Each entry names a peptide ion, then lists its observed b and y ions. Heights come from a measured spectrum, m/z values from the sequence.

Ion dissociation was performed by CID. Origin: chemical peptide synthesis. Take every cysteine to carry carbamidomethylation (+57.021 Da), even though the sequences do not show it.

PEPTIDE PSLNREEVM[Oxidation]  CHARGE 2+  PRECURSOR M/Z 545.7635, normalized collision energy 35
166.05 25 y(1)
185.09 8 b(2)
265.12 28 y(2)
298.18 4 b(3)
349.19 3 b(6)++
394.16 2 y(3)
397.18 1 y(6)++
412.22 5 b(4)
413.71 27 b(7)++
453.72 5 y(7)++
463.24 49 b(8)++
497.24 2 y(8)++
523.21 5 y(4)
568.32 11 b(5)
679.31 11 y(5)
697.36 16 b(6)
793.35 32 y(6)
826.41 54 b(7)
906.43 38 y(7)
925.47 100 b(8)
993.47 22 y(8)

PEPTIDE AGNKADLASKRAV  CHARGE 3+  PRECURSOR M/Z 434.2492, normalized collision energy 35
129.07 2 b(2)
243.11 2 b(3)
279.14 1 b(6)++
280.68 13 y(5)++
316.20 14 y(6)++
335.68 2 b(7)++
345.22 4 y(3)
371.20 5 b(4)
372.74 100 y(7)++
414.71 2 b(9)++
442.24 1 b(5)
465.77 17 y(9)++
473.32 8 y(4)
529.82 15 y(10)++
557.27 53 b(6)
560.35 34 y(5)
586.84 15 y(11)++
615.35 11 y(12)++
631.39 9 y(6)
670.35 13 b(7)
741.39 4 b(8)

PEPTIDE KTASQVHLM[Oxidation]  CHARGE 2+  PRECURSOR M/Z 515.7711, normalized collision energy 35
166.05 16 y(1)
230.15 9 b(2)
279.14 31 y(2)
301.19 3 b(3)
376.71 22 b(7)++
388.22 16 b(4)
416.20 56 y(3)
433.25 56 b(8)++
451.72 6 y(8)++
515.26 6 y(4)
615.35 12 b(6)
643.32 3 y(5)
730.36 22 y(6)
752.40 41 b(7)
801.39 69 y(7)
865.49 31 b(8)
902.44 100 y(8)

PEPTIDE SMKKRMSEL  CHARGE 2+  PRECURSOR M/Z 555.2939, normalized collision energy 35
219.08 4 b(2)
261.14 3 y(2)
316.19 4 b(5)++
347.17 3 b(3)
348.18 2 y(3)
381.71 3 b(6)++
382.21 1 y(6)++
425.23 14 b(7)++
446.26 98 y(7)++
475.27 20 b(4)
479.22 4 y(4)
489.75 100 b(8)++
511.78 14 y(8)++
631.37 12 b(5)
635.32 38 y(5)
762.41 7 b(6)
763.41 78 y(6)
849.44 4 b(7)
891.51 33 y(7)
978.49 2 b(8)

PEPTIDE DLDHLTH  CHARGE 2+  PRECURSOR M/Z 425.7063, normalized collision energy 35
156.08 56 y(1)
229.12 32 b(2)
241.11 2 b(4)++
254.14 26 y(4)++
257.12 23 y(2)
311.65 80 y(5)++
344.15 22 b(3)
348.17 64 b(6)++
368.19 86 y(6)++
370.21 27 y(3)
481.20 15 b(4)
507.27 45 y(4)
594.29 17 b(5)
622.29 100 y(5)
695.34 55 b(6)

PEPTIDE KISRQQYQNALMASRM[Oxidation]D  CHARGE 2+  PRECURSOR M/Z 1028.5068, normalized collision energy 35
485.32 9 b(4)
512.73 3 y(9)++
613.38 12 b(5)
665.86 9 b(11)++
726.29 6 y(6)
731.39 6 b(12)++
741.44 6 b(6)
766.90 9 b(13)++
810.42 3 b(14)++
864.40 3 y(14)++
888.47 34 b(15)++
904.50 6 b(7)
907.92 9 y(15)++
910.41 6 y(8)
961.99 41 b(16)++
964.46 100 y(16)++
1146.60 3 b(9)
1217.64 6 b(10)
1330.72 6 b(11)
1461.76 6 b(12)
1532.80 6 b(13)
1571.69 6 y(13)

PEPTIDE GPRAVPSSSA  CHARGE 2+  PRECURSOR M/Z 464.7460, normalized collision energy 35
177.09 11 y(2)
264.12 4 y(3)
311.18 1 b(3)
351.15 2 y(4)
376.71 5 b(8)++
420.22 100 b(9)++
436.24 2 y(9)++
448.20 69 y(5)
481.29 71 b(5)
578.34 2 b(6)
665.37 11 b(7)
752.40 22 b(8)
839.44 1 b(9)

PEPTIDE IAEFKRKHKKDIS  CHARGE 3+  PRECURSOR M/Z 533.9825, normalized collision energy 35
185.13 7 b(2)
219.13 3 y(2)
314.17 3 b(3)
364.21 8 y(6)++
428.26 3 y(7)++
437.27 19 b(7)++
461.24 19 b(4)
462.26 8 y(4)
505.80 4 b(8)++
506.31 8 y(8)++
569.85 4 b(9)++
570.35 16 y(9)++
589.33 3 b(5)
590.35 8 y(5)
633.89 13 b(10)++
643.89 20 y(10)++
691.41 71 b(11)++
708.41 100 y(11)++
727.41 9 y(6)
743.93 87 y(12)++
745.44 15 b(6)
747.95 25 b(12)++
855.50 1 y(7)
873.53 5 b(7)

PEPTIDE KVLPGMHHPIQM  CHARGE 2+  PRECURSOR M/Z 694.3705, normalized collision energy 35
228.17 1 b(2)
278.12 9 y(2)
313.69 4 b(6)++
341.25 18 b(3)
391.20 2 y(3)
438.31 2 b(4)
450.75 3 b(8)++
475.72 2 y(8)++
488.25 31 y(4)
499.27 2 b(9)++
524.25 18 y(9)++
555.82 13 b(10)++
580.79 33 y(10)++
619.84 46 b(11)++
625.31 10 y(5)
626.37 8 b(6)
630.32 19 y(11)++
762.37 8 y(6)
763.43 20 b(7)
893.41 3 y(7)
900.49 66 b(8)
950.43 5 y(8)
997.54 2 b(9)
1047.49 100 y(9)
1110.62 29 b(10)
1160.57 16 y(10)
1259.64 5 y(11)